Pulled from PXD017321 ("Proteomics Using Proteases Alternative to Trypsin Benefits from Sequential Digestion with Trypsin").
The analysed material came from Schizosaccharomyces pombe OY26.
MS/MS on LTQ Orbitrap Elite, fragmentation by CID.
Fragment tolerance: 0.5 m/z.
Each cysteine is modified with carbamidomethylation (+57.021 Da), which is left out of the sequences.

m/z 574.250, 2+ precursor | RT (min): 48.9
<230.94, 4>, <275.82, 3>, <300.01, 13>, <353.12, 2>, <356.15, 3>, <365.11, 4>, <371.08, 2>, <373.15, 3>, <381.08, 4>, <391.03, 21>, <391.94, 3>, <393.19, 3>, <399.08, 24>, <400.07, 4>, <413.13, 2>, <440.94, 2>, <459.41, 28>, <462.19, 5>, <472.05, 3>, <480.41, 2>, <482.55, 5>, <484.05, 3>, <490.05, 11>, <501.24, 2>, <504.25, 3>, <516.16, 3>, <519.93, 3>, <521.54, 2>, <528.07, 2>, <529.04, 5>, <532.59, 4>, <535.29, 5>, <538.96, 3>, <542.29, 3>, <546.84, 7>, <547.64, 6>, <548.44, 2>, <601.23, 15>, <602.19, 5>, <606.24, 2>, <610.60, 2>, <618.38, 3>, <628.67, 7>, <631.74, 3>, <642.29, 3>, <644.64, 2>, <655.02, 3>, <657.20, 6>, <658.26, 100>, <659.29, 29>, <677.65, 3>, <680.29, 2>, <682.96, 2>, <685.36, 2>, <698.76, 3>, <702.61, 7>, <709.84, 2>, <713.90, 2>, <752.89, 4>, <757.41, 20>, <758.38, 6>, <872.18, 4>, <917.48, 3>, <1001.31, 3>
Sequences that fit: {"DDCVGPEVEK": "99%"}
PTMs: only the fixed ones; Organism: Schizosaccharomyces pombe; Precursor neutral mass: 1146.485 Da; Peptide ends: one end was not made by the enzyme
Annotated peaks:
230.94	b2
391.03	b3
391.94	b3 M+1
459.41	y8++
472.05	b4-H2O
490.05	b4
504.25	y4
529.04	b5-H2O
601.23	y5
602.19	y5 M+1
658.26	y6
659.29	y6 M+1
757.41	y7
758.38	y7 M+1
872.18	b8
1001.31	b9